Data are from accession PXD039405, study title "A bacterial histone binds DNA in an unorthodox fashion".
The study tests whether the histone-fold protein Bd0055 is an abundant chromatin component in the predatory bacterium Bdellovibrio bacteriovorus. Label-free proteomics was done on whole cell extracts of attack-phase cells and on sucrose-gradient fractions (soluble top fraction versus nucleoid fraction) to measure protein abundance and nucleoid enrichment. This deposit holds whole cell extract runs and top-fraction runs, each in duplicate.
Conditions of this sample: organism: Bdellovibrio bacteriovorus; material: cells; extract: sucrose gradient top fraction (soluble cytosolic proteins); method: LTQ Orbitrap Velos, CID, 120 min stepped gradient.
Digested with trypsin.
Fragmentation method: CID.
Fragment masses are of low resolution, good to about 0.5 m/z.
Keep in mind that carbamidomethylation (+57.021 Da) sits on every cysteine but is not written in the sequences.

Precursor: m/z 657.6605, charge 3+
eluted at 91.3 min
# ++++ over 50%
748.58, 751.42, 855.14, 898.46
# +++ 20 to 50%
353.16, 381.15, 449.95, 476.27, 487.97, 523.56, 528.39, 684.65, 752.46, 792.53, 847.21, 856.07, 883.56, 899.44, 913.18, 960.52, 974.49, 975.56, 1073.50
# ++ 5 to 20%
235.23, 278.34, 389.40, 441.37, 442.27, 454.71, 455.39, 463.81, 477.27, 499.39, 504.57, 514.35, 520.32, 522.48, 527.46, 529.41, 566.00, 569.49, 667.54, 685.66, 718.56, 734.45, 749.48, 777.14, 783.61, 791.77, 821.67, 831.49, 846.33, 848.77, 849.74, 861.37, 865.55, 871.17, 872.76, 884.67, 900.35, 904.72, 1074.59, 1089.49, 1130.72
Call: YVTRPEDLVM[+15.9949]FQSNQK
ID confidence: almost certain, 99%
PTMs: oxidation on M10 | Matched intensity: 50% | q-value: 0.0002 | Measured neutral mass: 1969.960 Da
Explained peaks: 476.27 y4, 751.42 y6 +FQ, 898.46 y7 +M[+15.9949], 449.95 y7++, 499.39 y8++ +V, 855.14 y14++, 904.72 y15++ +V, 520.32 b4, 861.37 b7 +PED, 974.49 b8 +L, 487.97 b8++, 1073.50 b9 +V, 684.65 b11++ +M[+15.9949]F, 748.58 b12++ +Q, 913.18 b15++ +SNQ, 235.23 a2, 477.27 y4 M+1, 752.46 y6 M+1, 899.44 y7 M+1, 975.56 b8 M+1, 1074.59 b9 M+1